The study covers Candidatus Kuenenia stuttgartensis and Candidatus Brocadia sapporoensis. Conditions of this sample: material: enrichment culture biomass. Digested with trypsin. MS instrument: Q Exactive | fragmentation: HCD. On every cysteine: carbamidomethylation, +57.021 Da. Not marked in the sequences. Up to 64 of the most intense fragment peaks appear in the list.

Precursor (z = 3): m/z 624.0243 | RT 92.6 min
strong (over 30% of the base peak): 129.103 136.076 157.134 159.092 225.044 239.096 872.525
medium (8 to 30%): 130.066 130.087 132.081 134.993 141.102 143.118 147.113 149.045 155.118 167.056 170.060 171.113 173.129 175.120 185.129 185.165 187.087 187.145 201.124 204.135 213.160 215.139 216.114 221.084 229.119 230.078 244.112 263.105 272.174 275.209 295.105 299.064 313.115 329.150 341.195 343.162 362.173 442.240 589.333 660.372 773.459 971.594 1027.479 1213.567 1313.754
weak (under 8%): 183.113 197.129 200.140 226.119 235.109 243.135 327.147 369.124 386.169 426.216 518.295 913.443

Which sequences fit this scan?
1) IGWTVNDIVVLAAQDKK, 99%

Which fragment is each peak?
y1-H2O	129.103
y1-NH3	130.087
a2	143.118
y1	147.113
imm(W)	159.092
b2	171.113
y2	275.209
internal VND	329.150
internal NDI	343.162
internal AAQD	386.169
y4	518.295
y5	589.333
y6	660.372
y7	773.459
y8	872.525
y9	971.594
y12	1313.754
Apparently also in the isolation window: AIFDVLWNDENLTHGK (3+, m/z 624.65): b2 185.129, y2 204.135, y3 341.195, y4 442.240, y8 913.443, y9 1027.479, y10 1213.567